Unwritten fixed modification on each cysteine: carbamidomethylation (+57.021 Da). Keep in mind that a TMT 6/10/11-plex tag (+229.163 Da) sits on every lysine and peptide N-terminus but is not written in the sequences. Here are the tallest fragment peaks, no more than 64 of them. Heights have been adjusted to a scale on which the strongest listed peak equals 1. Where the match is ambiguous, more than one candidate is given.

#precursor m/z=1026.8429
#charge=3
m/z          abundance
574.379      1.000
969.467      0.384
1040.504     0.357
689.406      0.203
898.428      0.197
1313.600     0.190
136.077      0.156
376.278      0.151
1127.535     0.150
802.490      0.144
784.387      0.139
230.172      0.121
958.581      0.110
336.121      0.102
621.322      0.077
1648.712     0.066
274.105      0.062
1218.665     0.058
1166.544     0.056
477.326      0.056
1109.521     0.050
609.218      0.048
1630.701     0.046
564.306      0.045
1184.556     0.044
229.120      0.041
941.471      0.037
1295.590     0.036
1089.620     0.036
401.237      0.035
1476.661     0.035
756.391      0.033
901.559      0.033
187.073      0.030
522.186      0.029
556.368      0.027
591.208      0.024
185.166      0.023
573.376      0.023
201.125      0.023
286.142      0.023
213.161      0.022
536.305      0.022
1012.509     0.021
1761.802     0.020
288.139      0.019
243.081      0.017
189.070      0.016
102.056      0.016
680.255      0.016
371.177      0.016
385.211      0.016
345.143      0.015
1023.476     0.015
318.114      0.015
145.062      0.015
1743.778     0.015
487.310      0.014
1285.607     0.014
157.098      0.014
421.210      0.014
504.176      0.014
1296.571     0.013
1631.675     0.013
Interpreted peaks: 376.278: y1; 477.326: y2; 574.379: y3; 689.406: y4; 802.490: y5; 901.559: y6; 958.581: y7; 1089.620: y8; 1218.665: y9; 401.237: b2; 564.306: b3; 621.322: b4; 784.387: b5; 898.428: b6; 969.467: b7; 1040.504: b8; 1127.535: b9; 1184.556: b10; 1313.600: b11; 1476.661: b12; 1648.712: b14; 1761.802: b15; 556.368: y3-H2O; 1023.476: b8-NH3; 1109.521: b9-H2O; 1166.544: b10-H2O; 1295.590: b11-H2O; 1296.571: b11-NH3; 1630.701: b14-H2O; 1631.675: b14-NH3; 1743.778: b15-H2O; 536.305: a3; 756.391: a5; 941.471: a7; 1012.509: a8; 1285.607: a11; 145.062: int(SG); 157.098: int(GV); 185.166: int(LV-CO); 187.073: int(GE); 189.070: int(MG); 201.125: int(DL-CO); 213.161: int(LV); 229.120: int(DL); 274.105: int(SGE); 286.142: int(GDL); 288.139: int(MGV); 318.114: int(EMG); 336.121: int(YGD); 345.143: int(ASGE); 385.211: int(GDLV); 102.056: imm. E; 136.077: imm. Y; 230.172: cleaved tag
Potential peptides:
* GNYGYNAASGEYGDLVEMGVLDPTK (99%)
Formula: C130[13C]8H210N30[15N]2O45S | Protein match: Chaperonin GroEL (groEL, Q0KDR7) | Position in protein: 474-498

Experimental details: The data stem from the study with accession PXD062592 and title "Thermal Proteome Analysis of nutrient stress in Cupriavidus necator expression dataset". Sample species: Cupriavidus necator H16. Experimental condition: strain: H16; material: cells. Proteins were subjected to digestion with trypsin. The mass spectrometer was Q Exactive. Multiply charged fragments may be listed at their singly charged m/z, since the data were charge-deconvoluted.